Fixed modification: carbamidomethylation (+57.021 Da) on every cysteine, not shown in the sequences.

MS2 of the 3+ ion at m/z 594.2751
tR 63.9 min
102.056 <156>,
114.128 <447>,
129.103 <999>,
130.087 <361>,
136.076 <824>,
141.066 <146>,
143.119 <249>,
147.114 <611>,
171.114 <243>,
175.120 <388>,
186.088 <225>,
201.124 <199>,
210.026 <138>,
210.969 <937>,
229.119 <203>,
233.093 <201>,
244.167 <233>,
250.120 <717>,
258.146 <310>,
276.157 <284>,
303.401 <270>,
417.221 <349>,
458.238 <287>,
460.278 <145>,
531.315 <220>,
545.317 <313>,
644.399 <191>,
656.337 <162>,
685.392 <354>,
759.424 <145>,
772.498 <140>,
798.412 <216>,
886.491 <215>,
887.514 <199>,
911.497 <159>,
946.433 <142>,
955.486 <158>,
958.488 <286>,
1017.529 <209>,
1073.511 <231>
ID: NYENNEMNNIKNQR
Estimated probability: 0.90
Alternative assignments: none found
Mods: none; Chemical formula: C71H113N25O27S; Theoretical neutral mass: 1779.7958 Da; Precursor mass error: +4.3 ppm; Explained intensity: 26%; Bond coverage: 5 of 13; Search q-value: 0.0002; Termini: one end was not made by the enzyme; Residues the ladder does not order: N1-E6, N8-I10, N12-Q13
Fragment matches: imm(Y) = 136.076 | a2 = 250.120 | y1 = 175.120 | y3 = 417.221 | y4 = 545.317 | y7 = 886.491 | y8 = 1017.529 | imm(E) = 102.056

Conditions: The sample material stems from Drosophila melanogaster. Proteolytic enzyme: trypsin. Acquired with HCD fragmentation.